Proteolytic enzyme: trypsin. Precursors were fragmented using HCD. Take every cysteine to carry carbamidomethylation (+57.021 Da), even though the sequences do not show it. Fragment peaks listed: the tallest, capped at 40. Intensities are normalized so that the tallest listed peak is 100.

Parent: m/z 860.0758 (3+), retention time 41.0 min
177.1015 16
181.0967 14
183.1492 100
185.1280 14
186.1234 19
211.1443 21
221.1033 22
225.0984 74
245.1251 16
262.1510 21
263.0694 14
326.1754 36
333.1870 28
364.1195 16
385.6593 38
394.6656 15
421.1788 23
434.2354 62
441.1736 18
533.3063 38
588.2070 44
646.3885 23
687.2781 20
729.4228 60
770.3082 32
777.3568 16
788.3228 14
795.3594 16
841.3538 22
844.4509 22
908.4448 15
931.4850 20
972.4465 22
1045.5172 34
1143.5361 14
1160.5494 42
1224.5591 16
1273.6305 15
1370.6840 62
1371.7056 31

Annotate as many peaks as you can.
{"y(2)": 262.1510, "y(3)": 333.1870, "y(4)": 434.2354, "y(5)": 533.3063, "y(6)": 646.3885, "y(8)": 908.4448, "y(11)": 1224.5591, "b(2)": 225.0984, "b(4)": 441.1736, "b(5)": 588.2070, "b(6)": 687.2781, "b(7)": 788.3228, "b(7)^2": 394.6656, "b(9)": 972.4465, "y(2)-17": 245.1251, "y(7)-64": 729.4228, "y(8)-64": 844.4509, "y(9)-64": 931.4850, "y(11)-64": 1160.5494, "y(12)-64": 1273.6305, "y(13)-64": 1370.6840, "b(7)-18": 770.3082, "b(7)-18^2": 385.6593, "b(8)-64": 795.3594, "b(8)-18": 841.3538, "b(8)-18^2": 421.1788, "int(PI-28)": 183.1492, "int(AI)": 185.1280, "int(PI)": 211.1443, "int(DM(ox))": 263.0694, "int(TDM(ox))": 364.1195}

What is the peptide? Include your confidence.
SHTDM(ox)VTAIATPIDNSDM(ox)IVTASR [0.99]